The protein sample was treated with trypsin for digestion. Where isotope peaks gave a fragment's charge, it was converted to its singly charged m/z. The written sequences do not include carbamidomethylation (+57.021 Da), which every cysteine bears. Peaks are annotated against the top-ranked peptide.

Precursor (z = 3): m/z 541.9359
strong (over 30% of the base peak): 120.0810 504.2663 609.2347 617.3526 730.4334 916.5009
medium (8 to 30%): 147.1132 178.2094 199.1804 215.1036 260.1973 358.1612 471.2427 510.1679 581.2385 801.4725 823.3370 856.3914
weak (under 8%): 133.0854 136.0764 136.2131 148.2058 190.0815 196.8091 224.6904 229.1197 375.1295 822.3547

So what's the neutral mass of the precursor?
Subtract 1.00728 from the m/z and multiply the result by 3: 1622.786 Da.

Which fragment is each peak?
147.11 (y1 +K), 260.20 (y2 +I), 504.27 (y4 +DE), 617.35 (y5 +I), 730.43 (y6 +L), 801.47 (y7 +A), 916.50 (y8 +D), 510.17 (b4), 609.23 (b5 +V), 823.34 (b7 +VD), 581.24 (a5), 215.10 (internal DV), 229.12 (internal ID), 358.16 (internal IDE), 471.24 (internal LIDE), 136.08 (imm(Y))

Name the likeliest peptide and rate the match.
YACDVVDALIDEIK, 99%

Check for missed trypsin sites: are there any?
No.

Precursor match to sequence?
The theoretical m/z is 541.9360, which gives an error of -0.2 ppm.